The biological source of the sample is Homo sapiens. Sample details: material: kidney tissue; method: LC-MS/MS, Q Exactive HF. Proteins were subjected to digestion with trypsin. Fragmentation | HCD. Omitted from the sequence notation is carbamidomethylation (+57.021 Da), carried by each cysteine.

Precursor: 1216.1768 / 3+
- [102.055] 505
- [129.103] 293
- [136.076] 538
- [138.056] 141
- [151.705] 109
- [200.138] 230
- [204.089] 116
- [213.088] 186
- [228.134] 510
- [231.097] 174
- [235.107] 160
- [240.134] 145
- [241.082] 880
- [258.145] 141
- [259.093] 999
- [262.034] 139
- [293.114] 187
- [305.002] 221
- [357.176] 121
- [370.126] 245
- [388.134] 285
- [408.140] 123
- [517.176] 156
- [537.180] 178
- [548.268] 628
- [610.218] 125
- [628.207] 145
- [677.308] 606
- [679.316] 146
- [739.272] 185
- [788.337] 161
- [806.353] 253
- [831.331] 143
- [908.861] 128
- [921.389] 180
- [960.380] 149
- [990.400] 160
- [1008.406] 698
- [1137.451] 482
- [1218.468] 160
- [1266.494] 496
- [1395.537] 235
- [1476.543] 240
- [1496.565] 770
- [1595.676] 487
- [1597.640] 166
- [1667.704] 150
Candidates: {"GEKEEEEEEEEEINIYAVTEEESDEEGSQEK picked at isotope +1": "90%"}
Modifications: none; Theoretical neutral mass: 3644.5021 Da; Matched intensity: 82%; Protein: Pre-mRNA-splicing factor ISY1 homolog (ISY1, Q9ULR0); Protein's organism: Homo sapiens; Neutral mass: 3645.509 Da (M+1 peak); Stretches of unproven order: G1-E7, I13-Y16, G27-K31
Fragment assignments: 259.09: EE internal, 241.08: EE-H2O internal, 1496.57: y13, 1008.41: y9, 548.27: y5, 677.31: y6, 136.08: Y immonium, 228.13: IN internal, 102.06: E immonium, 1266.49: y11, 1595.68: y14, 1137.45: y10, 129.10: y1-H2O, 388.13: EEE internal, 806.35: y7, 370.13: EEE-H2O internal, 1476.54: b12, 1395.54: y12, 200.14: IN-CO internal, 213.09: TE-H2O internal, 921.39: y8, 231.10: TE internal, 788.34: y7-H2O, 235.11: YA internal, 1218.47: b10, 990.40: b16++, 517.18: EEEE internal, 960.38: b8, 831.33: b7, 258.15: y2-H2O, 357.18: EIN internal